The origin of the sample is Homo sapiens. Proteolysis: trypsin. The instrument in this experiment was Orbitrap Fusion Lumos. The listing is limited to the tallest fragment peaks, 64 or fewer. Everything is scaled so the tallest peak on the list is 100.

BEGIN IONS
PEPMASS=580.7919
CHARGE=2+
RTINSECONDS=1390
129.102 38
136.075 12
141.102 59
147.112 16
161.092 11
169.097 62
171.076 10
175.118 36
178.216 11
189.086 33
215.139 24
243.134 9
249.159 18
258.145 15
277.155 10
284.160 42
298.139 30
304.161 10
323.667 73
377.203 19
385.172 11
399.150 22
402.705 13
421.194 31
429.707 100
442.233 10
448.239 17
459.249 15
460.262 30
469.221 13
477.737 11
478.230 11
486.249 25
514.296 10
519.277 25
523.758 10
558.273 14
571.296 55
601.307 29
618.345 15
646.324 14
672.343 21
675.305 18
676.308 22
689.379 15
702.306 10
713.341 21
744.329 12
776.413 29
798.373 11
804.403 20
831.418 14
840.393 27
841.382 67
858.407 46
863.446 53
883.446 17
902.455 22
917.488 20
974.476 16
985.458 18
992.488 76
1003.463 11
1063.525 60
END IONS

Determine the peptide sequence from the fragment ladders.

The uncharged mass of the precursor at m/z 580.7919 (2+) is 1159.569 Da.

The y ladder begins at 19.018 (water plus a proton) and is read from the C-terminus:
y1 147.112: +128.094 = K
y3 377.203: +230.091 = a gap consistent with E + T, or M + V
y4 448.239: +71.036 = A
y5 519.277: +71.038 = A
y6 618.345: +99.068 = V
y7 689.379: +71.034 = A
y8 776.413: +87.034 = S
y9 863.446: +87.033 = S
y10 992.488: +129.042 = E
y11 1063.525: +71.037 = A
The whole peptide (MH+) lies 97.05 above the last y ion, matching P

From a start of one proton (1.007), the b ions read from the N-terminal end:
b2 169.097: +168.090 = a gap consistent with A + P
b3 298.139: +129.042 = E
b4 385.172: +87.033 = S
b ion 713.341: +328.169 = an unassigned stretch

These steps get as far as PAESSAVAA[gap 230.091]K, leaving the gaps open.

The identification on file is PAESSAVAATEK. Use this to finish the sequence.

Gap 230.091 -> TE (230.090)
Its calculated mass is 1159.572 Da, and the precursor gives 1159.569.

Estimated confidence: almost certain
Matched peaks: 129.102 is y1-H2O; 141.102 is a2; 147.112 is y1; 169.097 is b2; 258.145 is y2-H2O; 298.139 is b3; 377.203 is y3; 385.172 is b4; 448.239 is y4; 519.277 is y5; 523.758 is y11-NH3++; 618.345 is y6; 689.379 is y7; 713.341 is b8; 776.413 is y8; 863.446 is y9; 974.476 is y10-H2O; 992.488 is y10; 1063.525 is y11